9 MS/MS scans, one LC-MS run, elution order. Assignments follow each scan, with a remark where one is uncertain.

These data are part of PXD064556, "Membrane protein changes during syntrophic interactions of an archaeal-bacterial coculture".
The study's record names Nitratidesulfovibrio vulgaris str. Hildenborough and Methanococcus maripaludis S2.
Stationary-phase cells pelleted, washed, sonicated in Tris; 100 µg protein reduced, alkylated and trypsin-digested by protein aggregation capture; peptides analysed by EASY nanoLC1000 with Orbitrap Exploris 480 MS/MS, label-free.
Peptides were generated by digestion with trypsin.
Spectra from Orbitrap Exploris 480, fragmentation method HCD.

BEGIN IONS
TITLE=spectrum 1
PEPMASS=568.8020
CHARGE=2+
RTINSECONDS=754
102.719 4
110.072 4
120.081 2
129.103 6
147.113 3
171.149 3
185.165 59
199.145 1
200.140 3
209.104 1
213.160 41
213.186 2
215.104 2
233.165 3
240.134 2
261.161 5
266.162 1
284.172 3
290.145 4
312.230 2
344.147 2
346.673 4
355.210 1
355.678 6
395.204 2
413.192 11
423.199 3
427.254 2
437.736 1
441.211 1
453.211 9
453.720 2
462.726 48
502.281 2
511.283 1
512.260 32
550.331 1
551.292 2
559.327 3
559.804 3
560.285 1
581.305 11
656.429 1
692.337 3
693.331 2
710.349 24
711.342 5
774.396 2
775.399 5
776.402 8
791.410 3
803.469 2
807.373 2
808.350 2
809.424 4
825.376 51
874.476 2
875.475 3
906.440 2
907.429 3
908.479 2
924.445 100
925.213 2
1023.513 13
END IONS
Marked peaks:
290.15  y2 +RD
453.21  y3 +Y
581.31  y4 +K
710.35  y5 +E
355.68  y5++
825.38  y6 +D
413.19  y6++
924.45  y7 +V
462.73  y7++
1023.51  y8 +V
512.26  y8++
213.16  b2 +IV
312.23  b3 +V
427.25  b4 +D
502.28  b8++
692.34  y5-H2O
346.67  y5-H2O++
808.35  y6-NH3
906.44  y7-H2O
453.72  y7-H2O++
185.17  a2
560.29  parent-NH3++
171.15  internal VV-CO
199.15  internal VV
215.10  internal VD
344.15  internal VDE
Proposed sequence: IVVDEKYRD [secure, 99%]

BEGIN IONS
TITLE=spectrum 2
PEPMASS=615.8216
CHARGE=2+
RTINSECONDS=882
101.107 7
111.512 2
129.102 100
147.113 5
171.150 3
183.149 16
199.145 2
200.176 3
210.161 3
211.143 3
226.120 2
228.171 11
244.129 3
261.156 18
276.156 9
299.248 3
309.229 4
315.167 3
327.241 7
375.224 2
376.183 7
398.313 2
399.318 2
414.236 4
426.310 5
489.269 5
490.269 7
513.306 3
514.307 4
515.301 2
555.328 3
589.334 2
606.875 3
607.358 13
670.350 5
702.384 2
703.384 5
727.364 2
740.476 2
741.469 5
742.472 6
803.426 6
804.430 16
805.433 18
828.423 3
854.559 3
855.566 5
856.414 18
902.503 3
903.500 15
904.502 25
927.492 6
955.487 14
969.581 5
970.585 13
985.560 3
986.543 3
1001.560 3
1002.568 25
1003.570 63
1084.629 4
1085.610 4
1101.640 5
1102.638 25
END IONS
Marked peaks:
276.16  y2 +KE
375.22  y3 +V
555.33  b5
670.35  b6 +D
727.36  b7 +G
856.41  b8 +E
955.49  b9 +V
828.42  a8
927.49  a9
101.11  imm. K
Proposed sequence: RGIIDDGEVKE [probable, 90%]
Likely co-fragmented peptide: KVVVTNVIDNK (2+, m/z 614.87): y1 147.11, b2 228.17, y2 261.16, b3 327.24, y3 376.18, b4 426.31, y4 489.27, y6 702.38, y7 803.43, y9 1001.56

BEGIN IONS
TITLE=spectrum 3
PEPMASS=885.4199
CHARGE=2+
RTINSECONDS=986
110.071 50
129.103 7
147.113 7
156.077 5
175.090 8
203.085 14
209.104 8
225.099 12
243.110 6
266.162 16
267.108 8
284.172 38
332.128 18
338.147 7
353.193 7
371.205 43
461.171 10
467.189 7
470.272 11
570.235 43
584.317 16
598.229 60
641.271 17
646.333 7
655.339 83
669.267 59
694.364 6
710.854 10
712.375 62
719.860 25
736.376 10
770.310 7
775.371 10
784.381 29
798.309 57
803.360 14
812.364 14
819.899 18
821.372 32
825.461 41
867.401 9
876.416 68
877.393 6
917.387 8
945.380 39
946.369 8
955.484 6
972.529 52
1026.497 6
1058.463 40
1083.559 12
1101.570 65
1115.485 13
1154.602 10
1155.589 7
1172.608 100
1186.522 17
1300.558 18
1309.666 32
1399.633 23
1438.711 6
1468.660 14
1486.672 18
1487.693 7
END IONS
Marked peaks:
147.11  y1 +K
284.17  y2 +H
371.21  y3 +S
470.27  y4 +V
584.32  y5 +N
712.38  y7 +GA
825.46  y8 +L
972.53  y9 +F
1101.57  y10 +E
1172.61  y11 +A
1309.67  y12 +H
655.34  y12++
1438.71  y13 +E
719.86  y13++
784.38  y14++ +E
819.90  y15++ +A
203.09  b2 +MA
332.13  b3 +E
461.17  b4 +E
598.23  b5 +H
669.27  b6 +A
798.31  b7 +E
945.38  b8 +F
1058.46  b9 +L
1115.49  b10 +G
1186.52  b11 +A
1300.56  b12 +N
1399.63  b13 +V
1486.67  b14 +S
812.36  b15++ +H
129.10  y1-H2O
266.16  y2-H2O
353.19  y3-H2O
694.36  y7-H2O
1083.56  y10-H2O
1154.60  y11-H2O
1155.59  y11-NH3
646.33  y12-H2O++
710.85  y13-H2O++
775.37  y14-H2O++
1468.66  b14-H2O
803.36  b15-H2O++
175.09  a2
570.24  a5
641.27  a6
917.39  a8
876.42  parent-H2O++
209.10  internal HA
225.10  internal SH
243.11  internal GAN
267.11  internal EH
338.15  internal EHA
467.19  internal AEEH
110.07  imm. H
Proposed sequence: MAEEHAEFLGANVSHK [secure, 99%]

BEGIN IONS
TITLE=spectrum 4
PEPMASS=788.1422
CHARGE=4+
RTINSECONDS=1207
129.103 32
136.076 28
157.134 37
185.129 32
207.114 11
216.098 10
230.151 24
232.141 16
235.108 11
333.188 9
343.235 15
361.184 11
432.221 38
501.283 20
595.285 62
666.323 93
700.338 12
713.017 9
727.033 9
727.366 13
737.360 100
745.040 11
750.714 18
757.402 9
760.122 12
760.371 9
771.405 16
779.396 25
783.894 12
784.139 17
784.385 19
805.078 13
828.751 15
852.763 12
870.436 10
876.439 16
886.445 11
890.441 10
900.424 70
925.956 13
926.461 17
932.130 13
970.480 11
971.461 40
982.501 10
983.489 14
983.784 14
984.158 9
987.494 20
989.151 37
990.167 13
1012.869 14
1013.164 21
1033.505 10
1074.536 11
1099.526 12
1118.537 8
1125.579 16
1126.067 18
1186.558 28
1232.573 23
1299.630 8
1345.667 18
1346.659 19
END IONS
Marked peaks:
232.14  y2 +GR
361.18  y3 +E
432.22  y4 +A
595.29  y5 +Y
666.32  y6 +A
737.36  y7 +A
900.42  y8 +Y
971.46  y9 +A
1099.53  y10 +Q
1186.56  y11 +S
1299.63  y12 +I
713.02  y19+++
870.44  y24+++
932.13  y26+++ +GQ
989.15  y28+++ +GN
185.13  b2 +LA
700.34  b14++
876.44  b17++ +HSK
925.96  b18++ +V
982.50  b19++ +I
727.03  b21+++ +SQ
1125.58  b22++ +A
750.71  b22+++
805.08  b23+++ +Y
828.75  b24+++ +A
157.13  a2
783.89  parent-NH3++++
207.11  internal AY-CO
216.10  internal SQ
235.11  internal AY
136.08  imm. Y
727.37  b21+++ isotope
784.14  parent-NH3++++ isotope
784.39  parent-NH3++++ 2nd isotope
926.46  b18++ isotope
Proposed sequence: LAGNGQGEGKTRDDHSKVISQAYAAYAEGR [secure, 99%]
Likely co-fragmented peptide: TKINMTEANAPAWK (2+, m/z 787.90): b2 230.15, b3 343.24, y4 501.28, y7 757.40, y8 886.45, y9 987.49, b10 1074.54, y10 1118.54, y11 1232.57, y12 1345.67

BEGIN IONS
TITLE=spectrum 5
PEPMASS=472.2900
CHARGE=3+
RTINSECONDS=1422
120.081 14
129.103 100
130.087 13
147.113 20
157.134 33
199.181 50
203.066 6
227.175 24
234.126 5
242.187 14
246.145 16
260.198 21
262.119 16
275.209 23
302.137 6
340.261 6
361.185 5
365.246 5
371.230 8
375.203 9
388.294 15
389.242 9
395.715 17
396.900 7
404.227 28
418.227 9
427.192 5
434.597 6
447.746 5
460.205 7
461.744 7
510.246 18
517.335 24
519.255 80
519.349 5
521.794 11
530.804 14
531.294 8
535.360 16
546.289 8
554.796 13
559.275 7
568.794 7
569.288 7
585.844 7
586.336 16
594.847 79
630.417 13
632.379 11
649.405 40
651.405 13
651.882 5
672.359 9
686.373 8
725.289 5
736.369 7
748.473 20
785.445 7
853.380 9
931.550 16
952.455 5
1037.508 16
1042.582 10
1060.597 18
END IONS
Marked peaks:
147.11  y1 +K
260.20  y2 +L
389.24  y3 +E
517.34  y4 +K
630.42  y5 +I
365.25  y6++ +V
931.55  y8 +SD
1060.60  y9 +E
530.80  y9++
594.85  y10++ +K
396.90  y10+++
434.60  y11+++ +I
227.18  b2 +LI
686.37  b6
785.45  b7 +V
129.10  y1-H2O
130.09  y1-NH3
242.19  y2-H2O
371.23  y3-H2O
1042.58  y9-H2O
521.79  y9-H2O++
585.84  y10-H2O++
586.34  y10-NH3++
199.18  a2
302.14  internal SDV
460.21  internal KESD
Proposed sequence: LIKESDVIKELK [secure, 99%]

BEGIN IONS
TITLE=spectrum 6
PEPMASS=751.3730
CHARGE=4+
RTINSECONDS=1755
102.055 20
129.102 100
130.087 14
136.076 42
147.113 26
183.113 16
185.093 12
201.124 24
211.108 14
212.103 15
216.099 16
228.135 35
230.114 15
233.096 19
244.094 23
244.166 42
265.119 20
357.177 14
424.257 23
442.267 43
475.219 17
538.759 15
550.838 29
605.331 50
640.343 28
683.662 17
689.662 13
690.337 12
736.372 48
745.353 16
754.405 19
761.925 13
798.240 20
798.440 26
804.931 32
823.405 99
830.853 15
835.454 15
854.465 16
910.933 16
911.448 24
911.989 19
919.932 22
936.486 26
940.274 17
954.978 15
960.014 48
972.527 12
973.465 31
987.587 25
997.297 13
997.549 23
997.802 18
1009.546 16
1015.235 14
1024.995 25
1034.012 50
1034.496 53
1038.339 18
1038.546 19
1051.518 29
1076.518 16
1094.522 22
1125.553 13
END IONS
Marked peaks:
147.11  y1 +K
244.17  y2 +P
442.27  y4 +PT
605.33  y5 +Y
736.37  y6 +M
823.41  y7 +S
936.49  y8 +L
1051.52  y9 +D
954.98  y17++
1094.52  b9
919.93  b16++
689.66  b18+++ +ID
129.10  y1-H2O
130.09  y1-NH3
424.26  y4-H2O
1034.50  y9-NH3
1076.52  b9-H2O
538.76  b9-H2O++
910.93  b16-H2O++
1025.00  b18-H2O++
102.06  a1
233.10  a2
183.11  internal LS-H2O
201.12  internal LS
136.08  imm. Y
Proposed sequence: EMAEKYKDVPAKFGEDIDLSMYPTPK [probable, 90%]

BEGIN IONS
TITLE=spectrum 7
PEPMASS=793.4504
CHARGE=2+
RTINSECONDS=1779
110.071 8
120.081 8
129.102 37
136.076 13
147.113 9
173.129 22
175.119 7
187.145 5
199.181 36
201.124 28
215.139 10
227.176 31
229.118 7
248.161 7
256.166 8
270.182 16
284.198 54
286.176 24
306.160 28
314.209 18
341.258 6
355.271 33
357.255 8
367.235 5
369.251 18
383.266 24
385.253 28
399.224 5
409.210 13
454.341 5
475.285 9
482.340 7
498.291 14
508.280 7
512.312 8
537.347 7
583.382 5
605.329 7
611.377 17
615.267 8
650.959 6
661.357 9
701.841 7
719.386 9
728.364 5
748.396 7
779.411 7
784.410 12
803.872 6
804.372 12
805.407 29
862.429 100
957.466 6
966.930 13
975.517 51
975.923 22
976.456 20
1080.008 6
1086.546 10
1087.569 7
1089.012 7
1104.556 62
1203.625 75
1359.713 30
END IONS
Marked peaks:
147.11  y1 +K
248.16  y2 +T
475.29  y4 +NI
661.36  y6 +GE
805.41  y8 +GS
862.43  y9 +G
975.52  y10 +I
1104.56  y11 +E
1203.63  y12 +V
1359.71  y14 +GV
227.18  b2 +IL
284.20  b3 +G
383.27  b4 +V
482.34  b5 +V
611.38  b6 +E
129.10  y1-H2O
1086.55  y11-H2O
199.18  a2
355.27  a4
454.34  a5
583.38  a6
187.15  internal IT-CO
201.12  internal VE-CO
215.14  internal IT
229.12  internal VE
256.17  internal GVV
270.18  internal LGV
369.25  internal LGVV
399.22  internal VEIG
Proposed sequence: ILGVVEIGGSGENITK [secure, 99%]

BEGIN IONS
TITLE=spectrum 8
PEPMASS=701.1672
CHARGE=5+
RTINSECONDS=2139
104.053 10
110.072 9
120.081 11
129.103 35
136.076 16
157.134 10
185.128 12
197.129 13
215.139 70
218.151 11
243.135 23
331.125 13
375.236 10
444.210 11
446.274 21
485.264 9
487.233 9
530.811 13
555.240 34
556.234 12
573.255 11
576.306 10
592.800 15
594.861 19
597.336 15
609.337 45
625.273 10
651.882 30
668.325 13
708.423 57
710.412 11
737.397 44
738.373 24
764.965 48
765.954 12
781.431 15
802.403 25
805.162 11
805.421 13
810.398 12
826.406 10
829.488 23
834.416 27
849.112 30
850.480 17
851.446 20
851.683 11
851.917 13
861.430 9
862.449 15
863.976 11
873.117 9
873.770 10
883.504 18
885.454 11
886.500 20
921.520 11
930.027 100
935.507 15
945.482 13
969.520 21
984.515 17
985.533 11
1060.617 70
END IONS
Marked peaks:
592.80  y10++
834.42  y15++
802.40  y21+++
873.12  y23+++ +VI
885.45  b7
984.52  b8 +V
861.43  b14++
935.51  y8-CH4SO
104.05  imm. M
110.07  imm. H
120.08  imm. F
Proposed sequence: VWDNEKIVIPFDHQIPADSINAAENHILM[Oxidation]R [uncertain, 60%]
Likely co-fragmented peptide: EISNELLNKPLIQYAISR (3+, m/z 701.07): b2 243.14, y3 375.24, b4 444.21, y4 446.27, b5 573.26, y5 609.34, y6 737.40, y7 850.48, y9 1060.62

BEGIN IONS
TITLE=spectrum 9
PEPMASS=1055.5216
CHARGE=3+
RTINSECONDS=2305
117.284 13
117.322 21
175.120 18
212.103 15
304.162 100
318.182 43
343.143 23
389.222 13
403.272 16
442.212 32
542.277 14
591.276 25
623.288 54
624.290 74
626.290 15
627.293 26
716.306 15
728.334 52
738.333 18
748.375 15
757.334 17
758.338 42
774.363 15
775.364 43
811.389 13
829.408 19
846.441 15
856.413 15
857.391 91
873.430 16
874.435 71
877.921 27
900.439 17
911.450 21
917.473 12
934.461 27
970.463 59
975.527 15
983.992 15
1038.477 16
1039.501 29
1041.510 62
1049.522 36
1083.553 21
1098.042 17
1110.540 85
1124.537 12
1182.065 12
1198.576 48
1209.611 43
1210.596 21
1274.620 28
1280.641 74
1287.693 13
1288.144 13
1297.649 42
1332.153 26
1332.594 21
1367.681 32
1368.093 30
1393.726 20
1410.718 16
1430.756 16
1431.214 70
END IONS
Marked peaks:
175.12  y1 +R
304.16  y2 +E
591.28  y5 +ATD
728.33  y6 +H
857.39  y7 +E
970.46  y8 +L
1083.55  y9 +I
542.28  y9++
1198.58  y10 +D
1297.65  y11 +V
1410.72  y12 +I
1124.54  y19++
1182.07  y20++ +D
1274.62  y22++ +GK
318.18  b3 +FGI
917.47  b9
877.92  b16++
934.46  b17++ +I
983.99  b18++ +V
1041.51  b19++ +D
1098.04  b20++ +I
1431.21  b26++
900.44  b9-NH3
1210.60  b22-NH3++
1049.52  parent-H2O+++
Proposed sequence: FGIIADGKDKEYSNSEIVDILEHATDER [uncertain, 50%] / FGLIADGKDKEYSNSEIVDILEHATDER [uncertain, 50%]